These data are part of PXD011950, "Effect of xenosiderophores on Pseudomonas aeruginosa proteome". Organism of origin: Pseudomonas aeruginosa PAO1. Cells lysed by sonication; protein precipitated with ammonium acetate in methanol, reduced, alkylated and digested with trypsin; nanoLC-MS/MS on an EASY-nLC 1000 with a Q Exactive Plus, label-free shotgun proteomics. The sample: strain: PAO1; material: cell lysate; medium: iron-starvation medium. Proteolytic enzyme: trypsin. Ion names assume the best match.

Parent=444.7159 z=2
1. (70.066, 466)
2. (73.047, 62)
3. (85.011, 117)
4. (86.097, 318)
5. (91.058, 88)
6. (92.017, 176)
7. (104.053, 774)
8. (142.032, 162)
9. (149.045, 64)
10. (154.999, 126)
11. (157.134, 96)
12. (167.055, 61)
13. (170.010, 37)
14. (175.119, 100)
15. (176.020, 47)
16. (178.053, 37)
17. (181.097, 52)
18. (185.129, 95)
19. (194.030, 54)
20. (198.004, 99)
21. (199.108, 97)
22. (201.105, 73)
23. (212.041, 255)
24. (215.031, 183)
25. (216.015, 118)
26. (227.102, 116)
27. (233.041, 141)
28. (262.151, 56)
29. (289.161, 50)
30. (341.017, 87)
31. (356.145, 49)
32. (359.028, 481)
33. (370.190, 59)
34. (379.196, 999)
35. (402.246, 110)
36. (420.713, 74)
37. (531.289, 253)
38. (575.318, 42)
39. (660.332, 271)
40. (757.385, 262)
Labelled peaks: 70.066 -> Imm-P | 86.097 -> Imm-L/I | 104.053 -> Imm-M | 175.119 -> y1+ | 199.108 -> PE-CO internal | 201.105 -> a2+ | 227.102 -> PE internal | 289.161 -> y2+ | 356.145 -> PEE internal | 370.190 -> y6-H2O++ | 379.196 -> y6++ | 402.246 -> y3+ | 531.289 -> y4+ | 660.332 -> y5+ | 757.385 -> y6+
Suggested sequence: MPEEINR
Confidence: 99%
Other candidates: none in contention
PTMs: none | Chemical formula: C36H61N11O13S | Calculated mass: 887.4171 Da | Error: +0.2 ppm | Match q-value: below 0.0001 | Measured neutral mass: 887.417 Da | Stretches of unproven order: none